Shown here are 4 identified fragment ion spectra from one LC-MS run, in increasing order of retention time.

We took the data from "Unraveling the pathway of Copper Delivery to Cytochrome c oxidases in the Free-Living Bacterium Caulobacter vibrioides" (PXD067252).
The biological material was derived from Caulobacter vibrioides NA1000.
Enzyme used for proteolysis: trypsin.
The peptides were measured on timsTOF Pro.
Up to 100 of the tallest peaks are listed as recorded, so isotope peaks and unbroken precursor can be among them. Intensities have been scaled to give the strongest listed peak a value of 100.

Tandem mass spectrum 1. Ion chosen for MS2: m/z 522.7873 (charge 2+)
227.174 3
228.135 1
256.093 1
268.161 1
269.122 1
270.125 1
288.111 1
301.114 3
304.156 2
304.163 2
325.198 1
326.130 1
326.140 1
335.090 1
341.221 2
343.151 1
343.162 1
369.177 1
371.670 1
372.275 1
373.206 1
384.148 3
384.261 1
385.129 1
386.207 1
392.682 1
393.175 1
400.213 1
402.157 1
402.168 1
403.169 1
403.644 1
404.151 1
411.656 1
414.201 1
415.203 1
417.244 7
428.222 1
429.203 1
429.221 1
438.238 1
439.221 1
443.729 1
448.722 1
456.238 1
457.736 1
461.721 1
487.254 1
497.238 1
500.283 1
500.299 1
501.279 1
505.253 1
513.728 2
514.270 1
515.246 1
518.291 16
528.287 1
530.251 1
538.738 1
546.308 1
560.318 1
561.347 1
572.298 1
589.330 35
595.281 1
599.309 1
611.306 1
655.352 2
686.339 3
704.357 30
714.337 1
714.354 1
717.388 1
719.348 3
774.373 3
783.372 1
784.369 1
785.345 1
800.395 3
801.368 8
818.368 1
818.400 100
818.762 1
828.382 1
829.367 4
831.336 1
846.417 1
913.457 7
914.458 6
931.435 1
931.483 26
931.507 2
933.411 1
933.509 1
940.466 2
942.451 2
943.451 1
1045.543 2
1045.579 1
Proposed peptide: ILNDATIER
Conf.: 99%
Runners-up: none in contention
Modified residues: none | Error: -1.0 ppm | Intensity explained: 74% | Species: Caulobacter vibrioides | Precursor neutral mass: 1043.560 Da
Interpreted peaks:
mz,ion
227.17,b2
228.14,internal LN
301.11,internal NDA
304.16,y2
341.22,b3
343.16,internal LND
400.21,y3-17
414.20,internal LNDA
417.24,y3
438.24,b4-18
439.22,b4-17
456.24,b4
457.74,y8-17(2+)
500.28,y4-18
514.27,p-17(2+)
518.29,y4
572.30,y5-17
589.33,y5
611.31,b6-17
686.34,y6-18
704.36,y6
800.40,y7-18
801.37,y7-17
818.40,y7
931.48,y8

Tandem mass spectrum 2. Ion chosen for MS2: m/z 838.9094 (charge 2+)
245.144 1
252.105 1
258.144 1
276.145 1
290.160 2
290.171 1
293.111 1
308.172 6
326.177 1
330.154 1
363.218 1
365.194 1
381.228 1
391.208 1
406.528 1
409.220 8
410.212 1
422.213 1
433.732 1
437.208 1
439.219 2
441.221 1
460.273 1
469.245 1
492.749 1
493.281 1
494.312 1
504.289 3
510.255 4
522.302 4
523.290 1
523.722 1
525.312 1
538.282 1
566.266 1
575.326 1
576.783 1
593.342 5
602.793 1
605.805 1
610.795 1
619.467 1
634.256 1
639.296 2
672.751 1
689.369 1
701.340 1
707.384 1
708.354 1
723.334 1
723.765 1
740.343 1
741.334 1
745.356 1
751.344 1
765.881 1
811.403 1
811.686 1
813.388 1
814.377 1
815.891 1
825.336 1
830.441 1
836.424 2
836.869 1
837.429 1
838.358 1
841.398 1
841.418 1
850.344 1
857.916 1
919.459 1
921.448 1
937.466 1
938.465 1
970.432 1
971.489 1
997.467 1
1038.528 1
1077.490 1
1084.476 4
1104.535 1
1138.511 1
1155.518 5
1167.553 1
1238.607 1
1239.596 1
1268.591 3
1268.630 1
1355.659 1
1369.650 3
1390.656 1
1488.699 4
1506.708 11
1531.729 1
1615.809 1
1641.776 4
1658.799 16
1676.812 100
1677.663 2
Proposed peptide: GLHTLANETTEAYEK
Conf.: 99%
Runners-up: none in contention
Modified residues: none | Error: -0.6 ppm | Intensity explained: 79% | Species: Caulobacter vibrioides | Precursor neutral mass: 1675.804 Da
Interpreted peaks:
mz,ion
258.14,y2-18
290.16,b3-18
308.17,b3
381.23,a4
391.21,b4-18
409.22,b4
439.22,y3
469.25,b9(2+)
494.31,a5
504.29,b5-18
510.26,y4
522.30,b5
575.33,b6-18
593.34,b6
610.80,b12-18(2+)
639.30,y5
689.37,b7-18
701.34,b13(2+)
707.38,b7
740.34,y6
836.42,b8
837.43,b8 M+1
841.40,y7
919.46,b9-18
937.47,b9
938.47,b9 M+1
970.43,y8
1038.53,b10
1084.48,y9
1155.52,y10
1167.55,b11
1238.61,b12
1268.59,y11
1369.65,y12
1488.70,y13-18
1506.71,y13
1676.81,p

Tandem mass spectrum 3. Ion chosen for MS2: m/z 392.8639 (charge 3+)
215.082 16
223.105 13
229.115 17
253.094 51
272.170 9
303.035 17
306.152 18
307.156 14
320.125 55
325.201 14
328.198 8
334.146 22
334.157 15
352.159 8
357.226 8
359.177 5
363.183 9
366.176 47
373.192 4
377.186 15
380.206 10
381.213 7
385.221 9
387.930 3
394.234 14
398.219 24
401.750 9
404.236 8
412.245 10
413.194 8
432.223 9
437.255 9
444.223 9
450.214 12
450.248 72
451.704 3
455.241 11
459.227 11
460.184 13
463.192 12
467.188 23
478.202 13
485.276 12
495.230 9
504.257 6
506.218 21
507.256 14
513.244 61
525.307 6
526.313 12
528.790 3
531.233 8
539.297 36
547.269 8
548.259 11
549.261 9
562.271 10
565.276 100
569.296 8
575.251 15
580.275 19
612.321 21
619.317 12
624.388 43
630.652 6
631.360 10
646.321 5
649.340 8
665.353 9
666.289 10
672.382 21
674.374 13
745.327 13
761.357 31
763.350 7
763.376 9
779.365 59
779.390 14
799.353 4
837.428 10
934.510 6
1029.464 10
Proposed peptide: FIHDVDGFAR
Conf.: 90%
Runners-up: none in contention
Modified residues: none | Error: -2.1 ppm | Intensity explained: 41% | Species: Caulobacter vibrioides | Precursor neutral mass: 1175.570 Da
Interpreted peaks:
mz,ion
320.13,internal DGF
366.18,internal IHD
380.21,b3-18
398.22,b3
450.21,y8-17(2+)
450.25,y4
467.19,internal HDVD
495.23,b4-18
513.24,b4
547.27,y5-18
548.26,y5-17
565.28,y5
612.32,b5
646.32,y6-18
761.36,y7-18
779.37,y7

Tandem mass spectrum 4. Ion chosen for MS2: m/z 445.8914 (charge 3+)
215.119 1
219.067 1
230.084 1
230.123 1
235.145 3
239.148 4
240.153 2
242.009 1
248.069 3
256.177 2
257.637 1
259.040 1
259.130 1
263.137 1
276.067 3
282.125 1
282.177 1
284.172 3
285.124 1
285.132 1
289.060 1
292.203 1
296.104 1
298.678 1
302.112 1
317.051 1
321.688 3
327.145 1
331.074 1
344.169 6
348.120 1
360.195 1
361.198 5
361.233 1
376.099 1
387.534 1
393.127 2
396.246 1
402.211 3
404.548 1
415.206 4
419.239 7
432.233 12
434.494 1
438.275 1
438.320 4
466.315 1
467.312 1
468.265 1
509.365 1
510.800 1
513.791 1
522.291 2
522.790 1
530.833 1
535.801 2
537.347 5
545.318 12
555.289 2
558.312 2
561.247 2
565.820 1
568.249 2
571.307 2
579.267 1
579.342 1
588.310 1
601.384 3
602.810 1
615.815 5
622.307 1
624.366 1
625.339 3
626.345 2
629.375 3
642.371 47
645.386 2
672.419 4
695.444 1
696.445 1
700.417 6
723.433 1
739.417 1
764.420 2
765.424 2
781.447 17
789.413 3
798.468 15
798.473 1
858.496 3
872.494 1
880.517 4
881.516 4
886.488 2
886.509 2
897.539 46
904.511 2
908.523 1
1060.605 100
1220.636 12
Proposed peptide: DC[Carbamidomethyl]YVRPIAWR
Conf.: 99%
Runners-up: none in contention
Modified residues: carbamidomethylation on C2 | Error: -2.2 ppm | Intensity explained: 72% | Species: Caulobacter vibrioides | Precursor neutral mass: 1334.652 Da
Interpreted peaks:
mz,ion
235.15,internal YV-28
248.07,a2
256.18,internal VR
263.14,internal YV
276.07,b2
321.69,y5(2+)
344.17,y2-17
361.20,y2
415.21,y3-17
419.24,internal YVR
432.23,y3
466.32,internal VRPI
522.29,y8-17(2+)
522.79,y8-17(2+) M+1
545.32,y4
579.27,internal C[Carbamidomethyl]YVR
625.34,y5-17
626.35,y5-17 M+1
642.37,y5
781.45,y6-17
798.47,y6
880.52,y7-17
881.52,y7-17 M+1
897.54,y7
1060.61,y8
1220.64,y9